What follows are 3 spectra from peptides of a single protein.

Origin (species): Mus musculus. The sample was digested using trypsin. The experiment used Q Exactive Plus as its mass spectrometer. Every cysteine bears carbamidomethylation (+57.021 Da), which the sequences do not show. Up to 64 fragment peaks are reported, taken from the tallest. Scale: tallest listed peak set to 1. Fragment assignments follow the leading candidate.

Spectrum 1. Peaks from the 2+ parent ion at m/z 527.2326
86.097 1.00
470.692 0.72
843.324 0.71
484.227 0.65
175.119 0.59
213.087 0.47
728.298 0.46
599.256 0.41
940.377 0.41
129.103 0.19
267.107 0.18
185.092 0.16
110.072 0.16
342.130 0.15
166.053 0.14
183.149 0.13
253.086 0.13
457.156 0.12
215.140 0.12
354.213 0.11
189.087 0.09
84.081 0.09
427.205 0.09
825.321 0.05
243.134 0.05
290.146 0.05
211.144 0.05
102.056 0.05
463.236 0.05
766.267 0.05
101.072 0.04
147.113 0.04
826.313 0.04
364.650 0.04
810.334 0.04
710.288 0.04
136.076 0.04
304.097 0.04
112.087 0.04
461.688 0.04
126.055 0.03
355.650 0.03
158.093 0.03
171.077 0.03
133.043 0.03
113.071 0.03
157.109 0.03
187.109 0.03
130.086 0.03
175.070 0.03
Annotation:
175.119 → y1
290.146 → y2
427.205 → y3
484.227 → y4
599.256 → y5
728.298 → y6
364.650 → y6^2
843.324 → y7
940.377 → y8
470.692 → y8^2
211.144 → b2
157.109 → y1-H2O
158.093 → y1-NH3
710.288 → y6-H2O
355.650 → y6-H2O^2
825.321 → y7-H2O
461.688 → y8-H2O^2
183.149 → a2
185.092 → int PD-CO
213.087 → int PD
342.130 → int PDE
457.156 → int PDEN(+0.98)
86.097 → imm(L/I)
102.056 → imm(E)
110.072 → imm(H)
112.087 → imm(R-NH3)
Possible identities: {"IPDEN(+0.98)GHDR": "high, 99%"}

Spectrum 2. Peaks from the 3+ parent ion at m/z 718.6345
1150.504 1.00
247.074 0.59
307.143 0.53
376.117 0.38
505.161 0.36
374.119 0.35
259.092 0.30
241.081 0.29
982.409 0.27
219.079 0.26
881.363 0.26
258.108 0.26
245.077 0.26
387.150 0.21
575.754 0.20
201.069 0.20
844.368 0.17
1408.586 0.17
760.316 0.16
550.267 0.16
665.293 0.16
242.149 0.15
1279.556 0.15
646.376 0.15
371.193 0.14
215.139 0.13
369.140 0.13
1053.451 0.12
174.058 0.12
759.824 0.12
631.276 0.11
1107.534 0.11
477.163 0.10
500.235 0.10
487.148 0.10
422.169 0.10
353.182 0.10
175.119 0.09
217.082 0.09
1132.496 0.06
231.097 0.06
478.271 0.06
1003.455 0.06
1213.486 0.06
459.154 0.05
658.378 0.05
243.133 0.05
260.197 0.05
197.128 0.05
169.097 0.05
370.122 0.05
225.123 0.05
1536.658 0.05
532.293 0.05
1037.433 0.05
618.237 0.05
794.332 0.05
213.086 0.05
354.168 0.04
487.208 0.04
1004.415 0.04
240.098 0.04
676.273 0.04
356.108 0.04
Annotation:
307.143 → y2
422.169 → y3
550.267 → y4
665.293 → y5
794.332 → y6
881.363 → y7
982.409 → y8
1053.451 → y9
1150.504 → y10
575.754 → y10^2
1279.556 → y11
1408.586 → y12
1536.658 → y13
247.074 → b2
376.117 → b3
505.161 → b4
618.237 → b5
1132.496 → y10-H2O
631.276 → y11-H2O^2
759.824 → y13-H2O^2
760.316 → y13-NH3^2
487.148 → b4-H2O
219.079 → a2
477.163 → a4
169.097 → int PA
215.139 → int EI-CO
217.082 → int SE
225.123 → int EI-H2O
231.097 → int EE-CO
240.098 → int QE-H2O
241.081 → int EE-H2O
242.149 → int IQ
243.133 → int EI
245.077 → int N(+0.98)E
258.108 → int QE
259.092 → int EE
353.182 → int EIQ-H2O
356.108 → int N(+0.98)EE-H2O
369.140 → int QEE-H2O
371.193 → int EIQ
374.119 → int N(+0.98)EE
387.150 → int QEE
500.235 → int EEIQ
Possible identities: {"MN(+0.98)EEIQEEPATSEDKDCK": "fairly high, 85%", "something else": "very low, 15%"}

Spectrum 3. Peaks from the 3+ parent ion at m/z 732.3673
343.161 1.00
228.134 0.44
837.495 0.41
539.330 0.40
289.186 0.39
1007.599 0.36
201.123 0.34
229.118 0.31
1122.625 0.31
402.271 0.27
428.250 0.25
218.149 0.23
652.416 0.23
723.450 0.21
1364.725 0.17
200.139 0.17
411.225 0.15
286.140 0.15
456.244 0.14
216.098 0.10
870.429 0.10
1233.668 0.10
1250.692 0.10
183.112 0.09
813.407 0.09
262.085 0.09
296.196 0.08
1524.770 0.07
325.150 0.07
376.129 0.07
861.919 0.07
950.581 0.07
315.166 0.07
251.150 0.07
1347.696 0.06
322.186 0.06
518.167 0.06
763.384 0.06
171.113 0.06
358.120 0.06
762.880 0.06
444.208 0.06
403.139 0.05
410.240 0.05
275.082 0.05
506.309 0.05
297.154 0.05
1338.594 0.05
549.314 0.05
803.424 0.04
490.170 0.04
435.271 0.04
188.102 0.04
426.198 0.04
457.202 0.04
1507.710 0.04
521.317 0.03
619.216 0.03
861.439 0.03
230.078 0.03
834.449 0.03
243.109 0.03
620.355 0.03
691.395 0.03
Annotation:
218.149 → y2
289.186 → y3
402.271 → y4
539.330 → y5
652.416 → y6
723.450 → y7
837.495 → y8
950.581 → y9
1007.599 → y10
1122.625 → y11
1250.692 → y12
1364.725 → y13
1524.770 → y14
762.880 → y14^2
813.407 → y15^2
870.429 → y16^2
228.134 → b3
343.161 → b4
456.244 → b5
201.123 → y2-NH3
1233.668 → y12-NH3
1347.696 → y13-NH3
861.919 → y16-NH3^2
325.150 → b4-H2O
200.139 → a3
315.166 → a4
428.250 → a5
171.113 → int GI
188.102 → int NT-CO
216.098 → int NT
229.118 → int ID
243.109 → int NQ
251.150 → int LH
262.085 → int TC
275.082 → int CN
286.140 → int GID
322.186 → int ALH
358.120 → int NTC-H2O
376.129 → int NTC
403.139 → int CNQ
435.271 → int ALHL
444.208 → int DINT
490.170 → int NTCN
518.167 → int CNQN(+0.98)
763.384 → y14^2 13C
Possible identities: {"GGIDINTCNQN(+0.98)GLNALHLAAK": "high, 99%"}

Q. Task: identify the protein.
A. Ankyrin-2 (Ank2, Q8C8R3).